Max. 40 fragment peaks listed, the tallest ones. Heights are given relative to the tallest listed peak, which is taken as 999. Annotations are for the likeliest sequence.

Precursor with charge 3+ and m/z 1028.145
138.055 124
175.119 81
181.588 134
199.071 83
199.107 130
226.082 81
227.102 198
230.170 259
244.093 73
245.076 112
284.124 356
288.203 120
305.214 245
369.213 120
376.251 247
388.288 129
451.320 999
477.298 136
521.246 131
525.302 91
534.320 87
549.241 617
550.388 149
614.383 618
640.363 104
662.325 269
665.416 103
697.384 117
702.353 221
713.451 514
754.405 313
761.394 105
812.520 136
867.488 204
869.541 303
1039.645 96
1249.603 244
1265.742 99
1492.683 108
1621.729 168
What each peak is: {"451.320": "y1", "614.383": "y2", "713.451": "y3", "812.520": "y4", "869.541": "y5", "1039.645": "y7", "1265.742": "y9", "376.251": "b1", "477.298": "b2", "640.363": "b3", "697.384": "b4", "754.405": "b5", "867.488": "b6", "199.107": "int. EP-CO", "226.082": "int. EN-H2O", "227.102": "int. EP", "244.093": "int. EN", "245.076": "int. ED", "284.124": "int. PEG", "305.214": "whole tag"}
Interpretation: [TMTpro]-ATYGGLS[Phospho]S[Phospho]EDENEPEGLGVVYK[TMTpro] (confidence 99%)
Mods: a TMTpro tag on the N-terminus, phosphorylation on S7, phosphorylation on S8 and a TMTpro tag on K22 | Calculated mass: 3081.4118 Da | Intensity explained: 60% | Backbone bonds with an ion: 13 of 21 | Protein: Ring finger protein 113A1 (Rnf113a1, Q8R3P8) | Taxon: Mus musculus | Observed mass: 3081.413 Da | Order taken from the database: S7-E13, P14-E15, G16-L17

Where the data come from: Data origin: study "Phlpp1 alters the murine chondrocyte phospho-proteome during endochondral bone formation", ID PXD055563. This one is from Mus musculus. Conditions of this sample: material: chondrocytes; extract: phosphopeptide enriched (Fe-NTA); fraction: 03. Protein digestion was performed with trypsin. The mass spectrometer used for acquisition was Orbitrap Fusion Lumos.